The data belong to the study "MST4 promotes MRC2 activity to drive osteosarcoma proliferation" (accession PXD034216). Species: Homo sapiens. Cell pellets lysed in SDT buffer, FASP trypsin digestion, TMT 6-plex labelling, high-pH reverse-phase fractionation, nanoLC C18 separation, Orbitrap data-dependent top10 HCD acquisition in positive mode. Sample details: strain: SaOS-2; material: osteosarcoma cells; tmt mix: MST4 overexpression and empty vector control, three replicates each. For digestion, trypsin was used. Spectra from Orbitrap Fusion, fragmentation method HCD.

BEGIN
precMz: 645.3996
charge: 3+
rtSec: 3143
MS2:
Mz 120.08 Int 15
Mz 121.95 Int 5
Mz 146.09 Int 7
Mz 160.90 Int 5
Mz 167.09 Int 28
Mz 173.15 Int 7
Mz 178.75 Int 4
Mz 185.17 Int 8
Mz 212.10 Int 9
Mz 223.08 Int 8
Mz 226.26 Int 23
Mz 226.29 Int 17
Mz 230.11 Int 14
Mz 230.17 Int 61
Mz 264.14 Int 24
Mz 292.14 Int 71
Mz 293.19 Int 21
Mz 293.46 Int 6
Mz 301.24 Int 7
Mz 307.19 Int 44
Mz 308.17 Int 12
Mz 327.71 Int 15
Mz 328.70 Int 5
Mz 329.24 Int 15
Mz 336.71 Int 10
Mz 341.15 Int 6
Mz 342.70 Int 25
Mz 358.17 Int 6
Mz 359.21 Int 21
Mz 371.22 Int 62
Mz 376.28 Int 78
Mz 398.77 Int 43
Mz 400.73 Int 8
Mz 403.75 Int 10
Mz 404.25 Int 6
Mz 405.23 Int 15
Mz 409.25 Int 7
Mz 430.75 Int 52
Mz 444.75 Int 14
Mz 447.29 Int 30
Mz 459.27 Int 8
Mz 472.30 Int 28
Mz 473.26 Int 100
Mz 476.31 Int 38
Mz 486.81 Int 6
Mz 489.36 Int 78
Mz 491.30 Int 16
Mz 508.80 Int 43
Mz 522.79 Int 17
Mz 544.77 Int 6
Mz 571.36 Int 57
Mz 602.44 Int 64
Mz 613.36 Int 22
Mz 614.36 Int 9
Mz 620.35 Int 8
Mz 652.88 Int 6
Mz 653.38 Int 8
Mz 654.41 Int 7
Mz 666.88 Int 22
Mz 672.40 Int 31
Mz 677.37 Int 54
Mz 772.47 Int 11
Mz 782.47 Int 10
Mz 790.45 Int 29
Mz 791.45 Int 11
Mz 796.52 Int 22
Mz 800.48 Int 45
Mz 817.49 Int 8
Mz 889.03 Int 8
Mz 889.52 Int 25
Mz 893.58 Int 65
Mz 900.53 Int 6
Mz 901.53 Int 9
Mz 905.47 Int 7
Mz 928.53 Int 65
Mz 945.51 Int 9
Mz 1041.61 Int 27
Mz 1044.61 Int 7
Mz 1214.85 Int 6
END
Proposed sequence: [+229.1629]-ELVTQQLPH[+57.0215]LLK[+229.1629] [probable]
Modified residues: a TMT 6/10/11-plex tag on the N-terminus, carbamidomethylation on H9 and a TMT 6/10/11-plex tag on K12; Molecular formula: C83[13C]8H154N20[15N]2O23; Calculated monoisotopic mass: 1933.1766 Da; Precursor mass error: +0.2 ppm; Intensity explained: 41%; Backbone bonds with an ion: 10 of 11; Protein: Protein S100-A13 (S100A13, Q99584); Residues: 40-51; Taxon: Homo sapiens; Observed mass: 1933.177 Da; Stretches of unproven order: T4-Q5
Peak annotations: 376.28 = y1 | 489.36 = y2 | 602.44 = y3 | 796.52 = y4 | 398.77 = y4²⁺ | 893.58 = y5 | 447.29 = y5²⁺ | 359.21 = b1 | 472.30 = b2 | 571.36 = b3 | 800.48 = b5 | 928.53 = b6 | 1041.61 = b7 | 666.88 = b9²⁺ | 654.41 = b4-H2O | 772.47 = a5 | 900.53 = a6 | 358.17 = TQQ internal | 405.23 = LPH[+57.0215] internal | 230.17 = intact tag